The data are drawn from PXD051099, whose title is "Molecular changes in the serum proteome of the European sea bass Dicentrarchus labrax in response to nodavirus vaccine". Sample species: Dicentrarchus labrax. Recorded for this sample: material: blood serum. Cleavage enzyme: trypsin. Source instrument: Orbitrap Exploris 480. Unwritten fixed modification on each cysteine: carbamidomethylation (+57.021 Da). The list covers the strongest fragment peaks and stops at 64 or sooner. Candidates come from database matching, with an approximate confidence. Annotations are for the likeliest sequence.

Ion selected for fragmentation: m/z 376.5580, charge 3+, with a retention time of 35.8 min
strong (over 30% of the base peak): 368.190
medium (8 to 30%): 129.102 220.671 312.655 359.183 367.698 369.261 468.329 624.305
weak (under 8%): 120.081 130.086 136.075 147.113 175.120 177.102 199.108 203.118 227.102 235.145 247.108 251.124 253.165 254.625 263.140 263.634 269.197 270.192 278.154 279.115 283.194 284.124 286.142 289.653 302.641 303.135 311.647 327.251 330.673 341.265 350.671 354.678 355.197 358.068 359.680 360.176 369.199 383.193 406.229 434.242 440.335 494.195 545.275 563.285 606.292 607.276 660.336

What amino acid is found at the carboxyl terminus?
Lysine, written K.

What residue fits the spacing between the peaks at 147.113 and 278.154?
Observed 131.041, residue mass 131.040, matched to methionine (M).

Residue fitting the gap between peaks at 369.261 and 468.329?
For a gap of 99.068, the match is valine (V), with residue mass 99.068.

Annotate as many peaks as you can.
y_1 (147.113); y_2 (278.154); y_4 (434.242); y_5 (563.285); y_6 (660.336); y_6^2 (330.673); b_2 (270.192); b_3 (369.261); b_4 (468.329); b_5^2 (283.194); y_1-18 (129.102); y_1-17 (130.086); y_5-18 (545.275); b_2-17 (253.165); a_3 (341.265); a_4 (440.335); PEG internal (284.124); EGV internal (286.142); VPEG internal (383.193)

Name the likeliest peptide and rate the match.
LRVVPEGVMK - 99%

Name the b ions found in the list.
b2, b3, b4 and b5.